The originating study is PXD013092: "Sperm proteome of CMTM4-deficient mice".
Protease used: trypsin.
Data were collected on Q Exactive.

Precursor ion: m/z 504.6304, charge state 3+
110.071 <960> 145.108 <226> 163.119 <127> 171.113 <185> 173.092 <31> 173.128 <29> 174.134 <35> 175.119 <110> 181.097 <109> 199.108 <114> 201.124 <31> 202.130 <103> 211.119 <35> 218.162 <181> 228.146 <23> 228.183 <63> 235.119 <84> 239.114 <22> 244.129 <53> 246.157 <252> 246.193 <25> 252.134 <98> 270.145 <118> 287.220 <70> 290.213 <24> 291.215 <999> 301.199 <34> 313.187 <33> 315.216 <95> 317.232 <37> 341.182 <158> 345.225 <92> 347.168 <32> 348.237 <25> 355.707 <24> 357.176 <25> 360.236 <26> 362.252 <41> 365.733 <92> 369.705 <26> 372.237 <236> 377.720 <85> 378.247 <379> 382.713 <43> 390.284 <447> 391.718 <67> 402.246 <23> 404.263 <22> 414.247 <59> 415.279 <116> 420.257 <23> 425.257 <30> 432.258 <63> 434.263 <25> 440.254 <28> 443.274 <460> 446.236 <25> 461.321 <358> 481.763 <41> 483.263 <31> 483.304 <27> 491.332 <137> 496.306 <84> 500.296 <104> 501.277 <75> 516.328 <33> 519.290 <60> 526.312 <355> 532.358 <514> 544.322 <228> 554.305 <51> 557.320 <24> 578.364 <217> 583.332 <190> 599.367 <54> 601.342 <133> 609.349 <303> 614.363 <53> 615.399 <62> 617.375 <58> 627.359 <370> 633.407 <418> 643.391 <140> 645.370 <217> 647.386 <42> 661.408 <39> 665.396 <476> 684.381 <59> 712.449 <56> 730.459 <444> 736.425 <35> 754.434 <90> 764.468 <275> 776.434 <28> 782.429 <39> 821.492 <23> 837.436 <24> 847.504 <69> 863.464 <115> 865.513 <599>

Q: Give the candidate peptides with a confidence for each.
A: [+144.1021]-GLGATTHPTAAVK[+144.1021]
How sure: secure, 99%

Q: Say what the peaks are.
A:
- 291.22: y1
- 390.28: y2
- 461.32: y3
- 532.36: y4
- 633.41: y5
- 730.46: y6
- 365.73: y6++
- 434.26: y7++
- 202.13: b1
- 315.22: b2
- 372.24: b3
- 443.27: b4
- 544.32: b5
- 645.37: b6
- 782.43: b7
- 391.72: b7++
- 615.40: y5-H2O
- 712.45: y6-H2O
- 526.31: b5-H2O
- 627.36: b6-H2O
- 382.71: b7-H2O++
- 481.76: b9-H2O++
- 174.13: a1
- 287.22: a2
- 415.28: a4
- 516.33: a5
- 617.38: a6
- 754.43: a7
- 171.11: internal LG
- 173.09: internal AT
- 181.10: internal PT-H2O
- 199.11: internal PT
- 211.12: internal TH-CO
- 235.12: internal HP
- 239.11: internal TH
- 244.13: internal TAA
- 252.13: internal PTA-H2O
- 270.15: internal PTA
- 341.18: internal PTAA
- 440.25: internal PTAAV
- 110.07: imm H
- 145.11: tag ion

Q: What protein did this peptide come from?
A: Hexokinase-2 (Hk2, O08528), residues 50 to 62.

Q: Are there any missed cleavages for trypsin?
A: The peptide contains none.

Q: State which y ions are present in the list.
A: y1, y2, y3, y4, y5, y6 and y7.

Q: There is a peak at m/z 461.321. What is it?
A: m/z 461.321, ion y3, the last 3 residues (AVK), charge 1+.